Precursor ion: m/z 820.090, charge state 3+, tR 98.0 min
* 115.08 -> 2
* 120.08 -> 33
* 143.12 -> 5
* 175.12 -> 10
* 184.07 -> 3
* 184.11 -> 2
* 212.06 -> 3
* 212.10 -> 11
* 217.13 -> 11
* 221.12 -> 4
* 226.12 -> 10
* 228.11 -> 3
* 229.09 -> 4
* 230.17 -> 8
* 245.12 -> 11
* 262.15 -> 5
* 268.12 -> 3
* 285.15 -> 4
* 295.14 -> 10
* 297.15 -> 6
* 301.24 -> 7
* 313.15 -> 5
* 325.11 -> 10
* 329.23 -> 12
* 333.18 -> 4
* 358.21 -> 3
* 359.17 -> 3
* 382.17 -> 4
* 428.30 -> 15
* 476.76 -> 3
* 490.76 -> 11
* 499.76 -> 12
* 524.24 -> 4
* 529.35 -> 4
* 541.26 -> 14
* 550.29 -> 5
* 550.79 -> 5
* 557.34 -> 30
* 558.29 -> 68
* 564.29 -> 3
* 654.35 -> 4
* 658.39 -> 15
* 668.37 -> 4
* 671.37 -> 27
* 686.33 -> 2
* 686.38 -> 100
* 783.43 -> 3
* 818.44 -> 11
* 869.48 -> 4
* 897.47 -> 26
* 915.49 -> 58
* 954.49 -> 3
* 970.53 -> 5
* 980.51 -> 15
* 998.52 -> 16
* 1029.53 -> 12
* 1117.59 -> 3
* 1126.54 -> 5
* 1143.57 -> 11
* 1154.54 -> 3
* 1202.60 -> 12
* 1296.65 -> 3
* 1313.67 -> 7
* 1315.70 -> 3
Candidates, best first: {"[TMT6plex]-VVEEPNTFGLNNPFLPQASR": "firm"}
Modified residues: a TMT 6/10/11-plex tag on the N-terminus
Chemical formula: C108[13C]4H173N28[15N]O33
Matched intensity: 87%
Neutral mass: 2457.248 Da
Residues whose order the peaks leave open: P16-Q17
Annotation:
immonium F	120.08
y1	175.12
internal PN-CO	184.11
internal PN	212.10
internal PF-CO	217.13
internal PQ	226.12
internal NN	229.09
cleaved tag	230.17
internal PF	245.12
y2	262.15
internal GLN	285.15
internal PNT-H2O	295.14
internal PQA	297.15
a1	301.24
internal PNT	313.15
b1	329.23
y3	333.18
internal PFL	358.21
internal NPF	359.17
b2	428.30
a3	529.35
y5-NH3	541.26
b3	557.34
y5	558.29
y6-NH3	654.35
a4	658.39
b4-H2O	668.37
y6	671.37
b4	686.38
b5	783.43
y7	818.44
a6	869.48
b6	897.47
y8	915.49
a7	970.53
b7-H2O	980.51
b7	998.52
y9	1029.53
y10-NH3	1126.54
y10	1143.57
b9	1202.60
y12-NH3	1296.65
y12	1313.67

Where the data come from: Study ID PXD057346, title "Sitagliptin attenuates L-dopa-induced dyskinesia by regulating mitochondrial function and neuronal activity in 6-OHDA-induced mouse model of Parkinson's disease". The biological material was derived from Mus musculus. The study tests whether sitagliptin, an antidiabetic drug, reduces L-dopa-induced dyskinesia in a mouse model of Parkinson's disease made by unilateral 6-OHDA lesion. Lesioned mice received L-dopa with vehicle or with sitagliptin for 11 days, and striatal proteomes were compared by TMT 11-plex labelling with high-pH fractionation. Recorded for this sample: run type: fraction series; material: striatum; mixed conditions: vehicle + L-dopa and sitagliptin + L-dopa; fraction: fraction 07. The enzyme used for digestion was trypsin. The fragmentation method was HCD, and the measurements were made on Orbitrap Exploris 240.